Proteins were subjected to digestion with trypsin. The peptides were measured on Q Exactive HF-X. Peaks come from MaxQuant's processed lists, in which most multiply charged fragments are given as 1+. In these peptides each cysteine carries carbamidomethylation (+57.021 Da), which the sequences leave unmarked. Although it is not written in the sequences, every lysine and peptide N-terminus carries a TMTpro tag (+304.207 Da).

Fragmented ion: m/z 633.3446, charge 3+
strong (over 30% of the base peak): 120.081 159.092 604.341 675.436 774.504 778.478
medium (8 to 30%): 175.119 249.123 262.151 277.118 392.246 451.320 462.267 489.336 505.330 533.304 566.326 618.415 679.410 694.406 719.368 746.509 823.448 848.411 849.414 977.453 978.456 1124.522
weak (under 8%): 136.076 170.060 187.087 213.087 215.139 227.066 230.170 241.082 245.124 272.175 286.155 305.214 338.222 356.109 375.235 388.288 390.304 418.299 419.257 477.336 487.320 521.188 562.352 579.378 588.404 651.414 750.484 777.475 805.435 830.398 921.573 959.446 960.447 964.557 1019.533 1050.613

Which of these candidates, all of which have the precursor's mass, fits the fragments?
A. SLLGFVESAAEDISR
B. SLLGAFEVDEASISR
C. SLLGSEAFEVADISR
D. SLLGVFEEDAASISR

Choice D (SLLGVFEEDAASISR). Matched b and y fragment ions: 11 for A, 9 for B, 7 for C and 17 for D.

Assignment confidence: 99%
Annotation: 675.436 -> b4, 120.081 -> immonium F, 774.504 -> b5, 604.341 -> y6, 719.368 -> y7, 505.330 -> b2, 618.415 -> b3, 1124.522 -> y10, 533.304 -> y5, 462.267 -> y4, 277.118 -> int(FE), 848.411 -> y8, 746.509 -> a5, 392.246 -> b1, 977.453 -> y9, 249.123 -> int(FE-CO), 175.119 -> y1, 262.151 -> y2, 921.573 -> b6, 305.214 -> tag ion, 830.398 -> y8-H2O, 375.235 -> y3, 245.124 -> y2-NH3, 477.336 -> a2, 959.446 -> y9-H2O, 521.188 -> int(FEED), 1050.613 -> b7, 487.320 -> b2-H2O